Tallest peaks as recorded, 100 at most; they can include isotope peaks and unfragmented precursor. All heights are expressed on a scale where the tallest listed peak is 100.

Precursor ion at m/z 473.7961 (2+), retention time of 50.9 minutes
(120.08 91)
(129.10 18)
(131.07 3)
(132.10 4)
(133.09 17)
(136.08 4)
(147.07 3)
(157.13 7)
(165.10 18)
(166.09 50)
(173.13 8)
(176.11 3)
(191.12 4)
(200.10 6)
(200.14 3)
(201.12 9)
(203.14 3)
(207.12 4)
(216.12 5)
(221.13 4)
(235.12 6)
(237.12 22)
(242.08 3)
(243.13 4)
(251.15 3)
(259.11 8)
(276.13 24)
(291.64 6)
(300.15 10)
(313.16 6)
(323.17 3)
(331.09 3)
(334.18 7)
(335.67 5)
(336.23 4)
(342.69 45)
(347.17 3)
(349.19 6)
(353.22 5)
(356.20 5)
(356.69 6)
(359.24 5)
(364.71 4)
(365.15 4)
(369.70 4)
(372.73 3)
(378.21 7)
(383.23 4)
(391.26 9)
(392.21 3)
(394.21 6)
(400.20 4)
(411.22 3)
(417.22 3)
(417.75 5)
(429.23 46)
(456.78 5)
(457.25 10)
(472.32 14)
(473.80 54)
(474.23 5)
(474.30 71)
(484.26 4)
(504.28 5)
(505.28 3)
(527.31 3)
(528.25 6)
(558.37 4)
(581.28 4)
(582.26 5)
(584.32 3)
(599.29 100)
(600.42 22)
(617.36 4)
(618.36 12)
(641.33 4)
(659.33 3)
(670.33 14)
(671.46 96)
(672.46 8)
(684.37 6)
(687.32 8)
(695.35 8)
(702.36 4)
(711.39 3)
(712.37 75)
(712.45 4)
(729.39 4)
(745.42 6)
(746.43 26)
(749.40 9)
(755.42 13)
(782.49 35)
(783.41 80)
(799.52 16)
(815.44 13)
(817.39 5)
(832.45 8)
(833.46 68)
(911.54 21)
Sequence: FQAKIRAL (high)
Modifications: none; Explained intensity: 27%; Neutral mass: 945.578 Da
Marked peaks:
- 120.08: imm. F
- 132.10: y1+
- 203.14: y2+
- 259.11: b2-NH3+
- 276.13: b2+
- 336.23: y6++
- 347.17: b3+
- 359.24: y3+
- 372.73: b6++
- 457.25: b4-H2O+
- 473.80: parent++
- 600.42: y5+
- 671.46: y6+
- 672.46: y6+ M+1
- 782.49: y7-NH3+
- 799.52: y7+
Likely also present: AQRQDIAF, 2+, precursor 474.75. Ions: y1+ 166.09, b2+ 200.10, y2+ 237.12, b3+ 356.20, b4+ 484.26, b5+ 599.29, b6+ 712.37, y6+ 749.40, b7+ 783.41

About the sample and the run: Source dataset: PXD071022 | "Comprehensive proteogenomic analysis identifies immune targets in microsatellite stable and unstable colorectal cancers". The biological source of the sample is Homo sapiens. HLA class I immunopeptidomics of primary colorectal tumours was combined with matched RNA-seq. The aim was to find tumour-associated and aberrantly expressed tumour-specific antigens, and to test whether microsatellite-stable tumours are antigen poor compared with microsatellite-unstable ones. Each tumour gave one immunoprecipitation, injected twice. Recorded for this sample: material: primary tumor tissue (colon); clinical group: colorectal adenocarcinoma; extract: HLA class I peptides (W6/32 immunoprecipitation). Protease treatment was omitted before the peptides were measured. Data were collected on Orbitrap Ascend.